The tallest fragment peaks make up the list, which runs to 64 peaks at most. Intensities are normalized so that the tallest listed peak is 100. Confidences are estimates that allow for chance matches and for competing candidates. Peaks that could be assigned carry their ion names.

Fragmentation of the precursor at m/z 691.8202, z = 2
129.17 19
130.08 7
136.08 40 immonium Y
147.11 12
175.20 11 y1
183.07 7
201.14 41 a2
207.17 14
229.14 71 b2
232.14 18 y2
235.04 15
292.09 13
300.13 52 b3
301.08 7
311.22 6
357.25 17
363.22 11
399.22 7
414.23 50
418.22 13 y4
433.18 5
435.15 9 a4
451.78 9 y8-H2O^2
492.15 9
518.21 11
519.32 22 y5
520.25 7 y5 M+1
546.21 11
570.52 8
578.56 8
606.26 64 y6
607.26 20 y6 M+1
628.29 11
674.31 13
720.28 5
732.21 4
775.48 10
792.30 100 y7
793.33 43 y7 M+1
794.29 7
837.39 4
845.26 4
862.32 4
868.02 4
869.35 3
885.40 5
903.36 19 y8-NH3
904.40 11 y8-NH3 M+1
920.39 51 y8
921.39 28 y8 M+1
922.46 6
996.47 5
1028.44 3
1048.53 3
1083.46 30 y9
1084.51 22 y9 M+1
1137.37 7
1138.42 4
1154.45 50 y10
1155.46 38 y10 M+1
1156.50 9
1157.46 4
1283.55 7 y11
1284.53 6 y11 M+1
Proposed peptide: VEAYQWSTGEGR
Reliability: secure
Modified residues: none
Share of listed intensity explained: 69%
Bonds covered: 10 of 11
Measured neutral mass: 1381.626 Da
Residues the ladder does not order: G9-E10

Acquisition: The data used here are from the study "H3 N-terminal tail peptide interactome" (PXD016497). Organism: Xenopus laevis. Sample details: material: egg extract; extract: biotinylated H3.3 N-terminal tail peptide pull-down, streptavidin beads. Proteins were proteolysed with trypsin. Peptides were fragmented with HCD and the spectra were recorded on Orbitrap Fusion. Fragment tolerance: 0.5 m/z.